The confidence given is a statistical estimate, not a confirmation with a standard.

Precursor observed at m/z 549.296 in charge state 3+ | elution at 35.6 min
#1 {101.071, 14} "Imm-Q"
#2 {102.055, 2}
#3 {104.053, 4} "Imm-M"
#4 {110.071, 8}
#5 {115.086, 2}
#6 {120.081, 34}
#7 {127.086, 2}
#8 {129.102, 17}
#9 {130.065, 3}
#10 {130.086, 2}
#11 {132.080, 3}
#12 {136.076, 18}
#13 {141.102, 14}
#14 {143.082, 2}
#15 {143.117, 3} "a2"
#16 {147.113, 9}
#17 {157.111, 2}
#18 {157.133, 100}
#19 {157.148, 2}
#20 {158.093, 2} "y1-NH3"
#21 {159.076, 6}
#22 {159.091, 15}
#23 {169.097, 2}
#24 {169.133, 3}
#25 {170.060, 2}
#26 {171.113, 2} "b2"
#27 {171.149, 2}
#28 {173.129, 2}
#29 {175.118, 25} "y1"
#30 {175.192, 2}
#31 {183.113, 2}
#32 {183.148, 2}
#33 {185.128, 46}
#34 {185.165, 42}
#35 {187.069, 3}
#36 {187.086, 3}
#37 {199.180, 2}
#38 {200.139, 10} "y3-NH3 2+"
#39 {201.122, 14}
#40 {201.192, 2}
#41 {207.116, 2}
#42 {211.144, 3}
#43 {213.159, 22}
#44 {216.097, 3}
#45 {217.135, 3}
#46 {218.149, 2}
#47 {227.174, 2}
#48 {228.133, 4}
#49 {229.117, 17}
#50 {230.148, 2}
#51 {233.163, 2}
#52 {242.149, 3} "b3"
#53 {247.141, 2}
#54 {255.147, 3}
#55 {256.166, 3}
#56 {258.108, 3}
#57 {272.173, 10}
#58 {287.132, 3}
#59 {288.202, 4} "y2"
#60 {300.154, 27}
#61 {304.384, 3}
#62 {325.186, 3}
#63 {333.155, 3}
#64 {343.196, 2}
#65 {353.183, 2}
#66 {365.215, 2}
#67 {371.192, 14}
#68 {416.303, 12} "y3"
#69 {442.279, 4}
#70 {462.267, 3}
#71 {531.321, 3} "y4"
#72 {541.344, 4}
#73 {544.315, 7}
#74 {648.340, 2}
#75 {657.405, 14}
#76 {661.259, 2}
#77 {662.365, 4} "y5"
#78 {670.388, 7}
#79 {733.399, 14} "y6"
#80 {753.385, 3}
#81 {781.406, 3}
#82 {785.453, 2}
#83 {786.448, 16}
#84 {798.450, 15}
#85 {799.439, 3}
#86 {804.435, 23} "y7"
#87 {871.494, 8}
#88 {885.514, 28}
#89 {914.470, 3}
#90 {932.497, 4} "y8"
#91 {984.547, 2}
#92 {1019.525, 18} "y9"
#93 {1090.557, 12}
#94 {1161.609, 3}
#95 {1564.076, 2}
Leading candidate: GLANVATSQAAMDKLR
Match confidence: 0.99
Modified residues: none | Explained intensity: 18% | Bond coverage: 11 of 15 | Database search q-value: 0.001 | Protein: Uncharacterized protein (PCOR1329_LOCUS35755, A0ABN9T626) | Residues: 457-472

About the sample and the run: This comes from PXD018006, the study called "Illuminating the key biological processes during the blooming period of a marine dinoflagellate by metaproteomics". The sample material stems from Prorocentrum donghaiense. Recorded for this sample: material: cells (field phytoplankton); setting: coastal sea, dinoflagellate bloom area; extract: tryptic peptides, high-pH reversed-phase fraction. The peptides come from proteins digested with trypsin. Mass spectrometer Q Exactive HF, fragmentation HCD.